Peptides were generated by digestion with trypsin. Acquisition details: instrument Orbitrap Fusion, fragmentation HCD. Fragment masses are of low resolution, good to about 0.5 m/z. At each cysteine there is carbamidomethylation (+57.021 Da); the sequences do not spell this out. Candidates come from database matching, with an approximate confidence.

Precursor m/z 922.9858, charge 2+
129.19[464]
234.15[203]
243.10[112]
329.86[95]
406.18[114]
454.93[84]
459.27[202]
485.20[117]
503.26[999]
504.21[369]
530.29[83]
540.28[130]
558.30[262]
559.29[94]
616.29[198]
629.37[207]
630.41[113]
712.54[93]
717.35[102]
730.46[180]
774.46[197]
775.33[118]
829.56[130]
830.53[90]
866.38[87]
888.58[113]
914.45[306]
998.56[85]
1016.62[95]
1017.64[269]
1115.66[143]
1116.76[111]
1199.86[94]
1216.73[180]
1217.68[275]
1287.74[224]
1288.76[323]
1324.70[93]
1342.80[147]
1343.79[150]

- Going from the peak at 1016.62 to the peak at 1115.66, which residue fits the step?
  Gap of 99.04 observed, consistent with residue mass 99.07 for valine (V).

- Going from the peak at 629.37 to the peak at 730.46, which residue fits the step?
  The separation is 101.09, consistent with threonine (T) at residue mass 101.05.

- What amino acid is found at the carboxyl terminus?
  K (lysine).

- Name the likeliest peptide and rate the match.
  #1 GGKSEVATVELGTLPGDSK (99%)

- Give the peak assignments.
  129.19 y1-H2O, 234.15 y2, 243.10 b3, 406.18 y4, 459.27 b5, 485.20 y5-H2O, 503.26 y5, 504.21 y5+i, 530.29 a6, 540.28 b6-H2O, 558.30 b6, 559.29 b6+i, 616.29 y6, 629.37 b7, 630.41 b7+i, 712.54 b8-H2O, 717.35 y7, 730.46 b8, 774.46 y8, 775.33 y8+i, 829.56 b9, 830.53 b9+i, 914.45 parent-H2O^2, 998.56 y10-H2O, 1016.62 y10, 1115.66 y11, 1116.76 y11+i, 1216.73 y12, 1287.74 y13, 1324.70 b14-H2O, 1342.80 b14, 1343.79 b14+i

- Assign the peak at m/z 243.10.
  m/z 243.10 is due to b3, that is, the first 3 residues (GGK), charge 1+.

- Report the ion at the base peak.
  Peak at m/z 503.26, assigned y5: the last 5 residues (PGDSK), charge 1+.

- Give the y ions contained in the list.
  y2, y4, y5, y6, y7, y8, y10, y11, y12 and y13.